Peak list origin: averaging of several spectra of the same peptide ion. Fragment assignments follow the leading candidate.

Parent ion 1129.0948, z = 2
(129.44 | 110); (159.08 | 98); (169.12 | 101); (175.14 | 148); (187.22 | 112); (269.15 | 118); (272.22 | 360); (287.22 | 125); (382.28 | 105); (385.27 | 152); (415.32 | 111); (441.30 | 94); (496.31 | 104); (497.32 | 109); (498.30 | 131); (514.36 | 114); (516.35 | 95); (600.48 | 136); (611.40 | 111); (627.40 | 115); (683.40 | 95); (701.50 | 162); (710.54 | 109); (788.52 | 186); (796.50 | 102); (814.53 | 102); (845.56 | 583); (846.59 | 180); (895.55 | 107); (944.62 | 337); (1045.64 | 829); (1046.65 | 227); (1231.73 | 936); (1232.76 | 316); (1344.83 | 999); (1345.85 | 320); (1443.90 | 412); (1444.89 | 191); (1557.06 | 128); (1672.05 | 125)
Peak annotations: {"175.14": "y1 +R", "272.22": "y2 +P", "385.27": "y3 +I", "600.48": "y5 +SQ", "788.52": "y7 +ST", "845.56": "y8 +G", "944.62": "y9 +V", "1045.64": "y10 +T", "1231.73": "y11 +W", "1344.83": "y12 +L", "1443.90": "y13 +V", "1557.06": "y14 +L", "1672.05": "y15 +D", "287.22": "b3 +GQT", "814.53": "b8", "496.31": "y4-NH3", "514.36": "y10-H2O++", "169.12": "b2-NH3", "269.15": "b3-H2O", "382.28": "b4-H2O", "497.32": "b5-H2O", "498.30": "b5-NH3", "683.40": "b7-H2O", "796.50": "b8-H2O", "895.55": "b9-H2O", "701.50": "y6 or b7", "159.08": "immonium W", "846.59": "y8 M+1", "1046.65": "y10 M+1", "1232.76": "y11 M+1", "1345.85": "y12 M+1", "1444.89": "y13 M+1"}
Proposed peptide: GQTLDADLVLWTVGSTSQIPR - secure, 99%
Modified residues: none | Molecular formula: C99H161N27O33 | Theoretical neutral mass: 2256.1750 Da | Intensity explained: 90% | Bond coverage: 14 of 20

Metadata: The specimen is from Zea mays. Fragmentation used: HCD. Low-resolution MS/MS; allow 0.5 m/z on fragment masses.